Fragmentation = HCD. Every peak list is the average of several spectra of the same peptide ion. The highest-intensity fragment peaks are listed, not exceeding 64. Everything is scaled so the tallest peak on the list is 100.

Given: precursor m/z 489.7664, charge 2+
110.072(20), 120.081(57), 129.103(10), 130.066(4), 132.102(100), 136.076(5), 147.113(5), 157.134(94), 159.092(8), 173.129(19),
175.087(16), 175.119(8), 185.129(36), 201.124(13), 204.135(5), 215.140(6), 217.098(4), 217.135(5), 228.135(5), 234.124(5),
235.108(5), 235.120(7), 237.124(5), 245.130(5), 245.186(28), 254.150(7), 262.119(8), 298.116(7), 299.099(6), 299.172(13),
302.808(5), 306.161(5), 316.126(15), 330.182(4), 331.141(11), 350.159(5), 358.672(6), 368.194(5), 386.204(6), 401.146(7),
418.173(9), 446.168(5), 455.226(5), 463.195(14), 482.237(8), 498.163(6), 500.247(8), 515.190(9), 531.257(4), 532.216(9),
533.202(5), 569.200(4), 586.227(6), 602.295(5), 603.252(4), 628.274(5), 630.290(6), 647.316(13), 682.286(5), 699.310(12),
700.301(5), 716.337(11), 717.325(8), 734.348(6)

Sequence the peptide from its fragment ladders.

The precursor at m/z 489.7664, charge 2+, has a neutral mass of 977.518 Da.

The b-ion series, read from the N-terminus, with a start of 1.007 (one proton):
b2 185.129: +184.122 = a mass that would fit A + L/I
b3 299.172: +114.043 = N
b4 386.204: +87.032 = S
b5 500.247: +114.043 = N
b6 647.316: +147.069 = F
b7 734.348: +87.032 = S
Beyond the last b ion, up to the whole peptide (MH+, less water): 226.17 = perhaps L/I + L/I

From these steps alone: (184.122 Da)NSNFS(226.17 Da).

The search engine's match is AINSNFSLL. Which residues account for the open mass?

AI weighs 184.121, for the gap of 184.122.
LL weighs 226.168, for the gap of 226.17.
Total: 977.518 Da calculated, 977.518 Da from the precursor.

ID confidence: almost certain, 99%
Ions assigned:
120.081,imm(F)
132.102,y1
157.134,a2
173.129,internal SL-28
185.129,b2
201.124,internal SL
217.098,internal FS-18
228.135,internal IN
234.124,internal NF-28
235.108,internal FS
245.186,y2
262.119,internal NF
298.116,internal NSN-18
299.172,b3
316.126,internal NSN
368.194,b4-18
386.204,b4
463.195,internal NSNF
482.237,b5-18
500.247,b5
630.290,b6-17
647.316,b6
716.337,b7-18
717.325,b7-17
734.348,b7